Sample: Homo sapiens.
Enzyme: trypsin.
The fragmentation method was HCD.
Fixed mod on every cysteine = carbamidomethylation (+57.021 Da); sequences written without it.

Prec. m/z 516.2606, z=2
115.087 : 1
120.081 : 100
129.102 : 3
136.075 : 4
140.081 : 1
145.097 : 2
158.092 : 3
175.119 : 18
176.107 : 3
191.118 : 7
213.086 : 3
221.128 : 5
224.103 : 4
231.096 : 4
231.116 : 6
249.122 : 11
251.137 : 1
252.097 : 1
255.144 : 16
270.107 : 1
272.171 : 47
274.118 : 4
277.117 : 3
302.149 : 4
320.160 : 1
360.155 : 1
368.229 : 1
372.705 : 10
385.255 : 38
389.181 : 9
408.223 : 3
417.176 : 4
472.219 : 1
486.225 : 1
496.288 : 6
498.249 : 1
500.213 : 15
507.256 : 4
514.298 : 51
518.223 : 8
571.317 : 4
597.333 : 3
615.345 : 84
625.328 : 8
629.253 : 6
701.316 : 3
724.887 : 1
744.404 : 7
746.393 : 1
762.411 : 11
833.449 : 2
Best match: [Gln->pyro-Glu]-QSAFTELPR, probability 99%
Mods: cyclisation to pyroglutamate on the N-terminus
Precursor mass error: -1.7 ppm
Matched intensity: 89%
Observed mass: 1030.507 Da
Fragment assignments: 175.119 is y1 +R | 272.171 is y2 +P | 385.255 is y3 +L | 514.298 is y4 +E | 615.345 is y5 +T | 762.411 is y6 +F | 833.449 is y7 +A | 270.107 is b3 +[Gln->pyro-Glu]-QSA | 417.176 is b4 +F | 518.223 is b5 +T | 158.092 is y1-17 | 255.144 is y2-17 | 368.229 is y3-17 | 496.288 is y4-18 | 597.333 is y5-18 | 744.404 is y6-18 | 372.705 is y6-18^2 | 408.223 is y7-18^2 | 252.097 is b3-18 | 500.213 is b5-18 | 629.253 is b6-18 | 389.181 is a4 | 507.256 is precursor-18^2 | 213.086 is internal-TE-18 | 221.128 is internal-FT-28 | 231.096 is internal-TE | 249.122 is internal-FT | 302.149 is internal-AFT-18 | 320.160 is internal-AFT | 120.081 is F immonium